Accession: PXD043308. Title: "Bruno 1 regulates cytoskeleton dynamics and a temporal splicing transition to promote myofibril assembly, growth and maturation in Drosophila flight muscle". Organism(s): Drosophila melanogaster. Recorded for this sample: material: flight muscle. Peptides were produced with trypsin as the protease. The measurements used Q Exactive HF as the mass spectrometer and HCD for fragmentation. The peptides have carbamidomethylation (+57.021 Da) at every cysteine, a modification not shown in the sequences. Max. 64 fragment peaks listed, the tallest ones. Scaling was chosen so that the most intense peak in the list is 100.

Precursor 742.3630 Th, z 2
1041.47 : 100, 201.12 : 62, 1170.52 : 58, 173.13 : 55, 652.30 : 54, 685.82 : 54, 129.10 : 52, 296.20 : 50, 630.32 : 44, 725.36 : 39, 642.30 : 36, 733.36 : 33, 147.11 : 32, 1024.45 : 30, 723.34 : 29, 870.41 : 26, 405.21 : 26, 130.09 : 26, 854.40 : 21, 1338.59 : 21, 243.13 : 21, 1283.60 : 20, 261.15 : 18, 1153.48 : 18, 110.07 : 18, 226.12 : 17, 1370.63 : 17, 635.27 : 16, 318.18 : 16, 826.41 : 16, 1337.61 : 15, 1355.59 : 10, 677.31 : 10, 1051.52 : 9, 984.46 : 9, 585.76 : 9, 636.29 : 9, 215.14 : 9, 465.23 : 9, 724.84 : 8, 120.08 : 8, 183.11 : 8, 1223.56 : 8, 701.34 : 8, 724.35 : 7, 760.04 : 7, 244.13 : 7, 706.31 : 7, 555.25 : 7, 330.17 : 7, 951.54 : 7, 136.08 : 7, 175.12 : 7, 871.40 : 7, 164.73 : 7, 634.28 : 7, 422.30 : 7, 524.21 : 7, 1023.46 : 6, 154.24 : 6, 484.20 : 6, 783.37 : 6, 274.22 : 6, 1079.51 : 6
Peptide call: LSLEGNFAPQSGNK + a sodium ion in place of a proton (+21.982 Da) (site open), highly likely
Species: Drosophila melanogaster
Observed mass: 1482.711 Da
Marked peaks: 120.08 -> F immonium; 129.10 -> y1-H2O; 130.09 -> y1-NH3; 147.11 -> y1; 173.13 -> a2; 183.11 -> b2-H2O; 201.12 -> b2; 226.12 -> internal PQ; 244.13 -> y2-NH3; 261.15 -> y2; 296.20 -> b3-H2O; 318.18 -> y3; 405.21 -> y4; 465.23 -> b4; 585.76 -> y11++; 630.32 -> y6; 636.29 -> b6; 642.30 -> y12++; 677.31 -> y13-NH3++; 685.82 -> y13++; 733.36 -> parent-H2O++; 783.37 -> b7; 826.41 -> a8; 854.40 -> b8; 1051.52 -> a10; 1079.51 -> b10; 1153.48 -> y11-NH3; 1170.52 -> y11; 1223.56 -> b12; 1283.60 -> y12; 1337.61 -> b13; 1370.63 -> y13